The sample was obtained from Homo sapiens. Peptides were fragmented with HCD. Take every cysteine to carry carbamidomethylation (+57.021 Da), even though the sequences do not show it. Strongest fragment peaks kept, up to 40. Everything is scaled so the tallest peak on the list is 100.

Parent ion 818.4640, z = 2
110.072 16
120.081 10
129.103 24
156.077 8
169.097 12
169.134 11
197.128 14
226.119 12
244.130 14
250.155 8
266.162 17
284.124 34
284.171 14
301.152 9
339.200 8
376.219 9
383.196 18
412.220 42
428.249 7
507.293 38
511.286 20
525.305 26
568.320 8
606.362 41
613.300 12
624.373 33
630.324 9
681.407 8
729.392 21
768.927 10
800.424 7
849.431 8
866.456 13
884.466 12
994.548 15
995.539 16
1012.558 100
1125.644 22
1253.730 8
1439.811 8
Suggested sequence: VPADKLPSFLANVHK
Match confidence: 0.99
Mods: none; Chemical formula: C76H122N20O20; Error: -0.6 ppm; Bond coverage: 8 of 14; Source protein: N-acetylgalactosamine kinase (GALK2, Q01415); Protein positions: 412-426; Organism: Homo sapiens; Observed mass: 1634.913 Da; Order not shown by the fragments: A3-D4, P7-F9, A11-V13, H14-K15
Fragment ions:
110.072 16 imm. H
120.081 10 imm. F
129.103 24 y1-18
156.077 8 ?
169.097 12 int. PA
169.134 11 a2
197.128 14 b2
226.119 12 ?
244.130 14 int. DK
250.155 8 b3-18
266.162 17 y2-18
284.124 34 int. PAD
284.171 14 y2
301.152 9 ?
339.200 8 ?
376.219 9 ?
383.196 18 b4
412.220 42 int. PADK
428.249 7 int. ADKL
507.293 38 ?
511.286 20 b5
525.305 26 int. PADKL
568.320 8 y5
606.362 41 b6-18
613.300 12 ?
624.373 33 b6
630.324 9 int. PSFLAN
681.407 8 y6
729.392 21 ?
768.927 10 y14(2+)
800.424 7 ?
849.431 8 ?
866.456 13 ?
884.466 12 ?
994.548 15 y9-18
995.539 16 y9-17
1012.558 100 y9
1125.644 22 y10
1253.730 8 y11
1439.811 8 y13